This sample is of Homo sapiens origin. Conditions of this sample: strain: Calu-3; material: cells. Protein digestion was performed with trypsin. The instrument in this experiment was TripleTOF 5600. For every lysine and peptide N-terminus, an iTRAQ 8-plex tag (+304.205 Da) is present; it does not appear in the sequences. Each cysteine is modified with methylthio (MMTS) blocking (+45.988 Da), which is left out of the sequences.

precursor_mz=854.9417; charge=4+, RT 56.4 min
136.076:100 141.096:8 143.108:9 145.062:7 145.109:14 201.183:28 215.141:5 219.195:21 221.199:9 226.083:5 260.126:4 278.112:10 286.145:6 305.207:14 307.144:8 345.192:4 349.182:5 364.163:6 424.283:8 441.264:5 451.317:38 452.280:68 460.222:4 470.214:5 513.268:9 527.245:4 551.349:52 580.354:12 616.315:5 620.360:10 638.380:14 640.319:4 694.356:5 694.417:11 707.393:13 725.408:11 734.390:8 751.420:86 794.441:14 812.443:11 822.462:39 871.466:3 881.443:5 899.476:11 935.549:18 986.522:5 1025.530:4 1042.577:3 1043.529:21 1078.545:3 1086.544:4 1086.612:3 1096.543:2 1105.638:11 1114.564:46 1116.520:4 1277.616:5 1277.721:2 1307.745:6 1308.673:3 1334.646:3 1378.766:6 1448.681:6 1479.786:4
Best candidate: FVSSSSSGAYGGGYGGVLTASDGLLAGNEK - 0.99
Mods: only the fixed ones; Elemental formula: C135[13C]14H234N38[15N]2O51; Theoretical neutral mass: 3415.7357 Da; Error: +0.6 ppm; Intensity explained: 74%; Bond coverage: 21 of 29; Protein match: Keratin, type I cytoskeletal 19 (KRT19, P08727); Protein positions: 52-81; Taxon: Homo sapiens; Measured neutral mass: 3415.738 Da; Order not shown by the fragments: Y14-L18, A20-D22, G23-L24
Assignments:
136.076 100 Imm-Y
141.096 8 n/a
143.108 9 n/a
145.062 7 n/a
145.109 14 n/a
201.183 28 n/a
215.141 5 n/a
219.195 21 n/a
221.199 9 n/a
226.083 5 n/a
260.126 4 internal-TAS
278.112 10 internal-YGG
286.145 6 n/a
305.207 14 n/a
307.144 8 n/a
345.192 4 n/a
349.182 5 n/a
364.163 6 n/a
424.283 8 a1
441.264 5 n/a
451.317 38 y1
452.280 68 b1
460.222 4 n/a
470.214 5 n/a
513.268 9 n/a
527.245 4 n/a
551.349 52 b2
580.354 12 y2
616.315 5 n/a
620.360 10 b3-18
638.380 14 b3
640.319 4 n/a
694.356 5 n/a
694.417 11 y3
707.393 13 b4-18
725.408 11 b4
734.390 8 y4-17
751.420 86 y4
794.441 14 b5-18
812.443 11 b5
822.462 39 y5
871.466 3 n/a
881.443 5 n/a
899.476 11 b6
935.549 18 y6
986.522 5 b7
1025.530 4 b8-18
1042.577 3 n/a
1043.529 21 b8
1078.545 3 n/a
1086.544 4 n/a
1086.612 3 n/a
1096.543 2 b9-18
1105.638 11 y8
1114.564 46 b9
1116.520 4 n/a
1277.616 5 b10
1277.721 2 n/a
1307.745 6 n/a
1308.673 3 n/a
1334.646 3 b11
1378.766 6 y11
1448.681 6 b13
1479.786 4 y12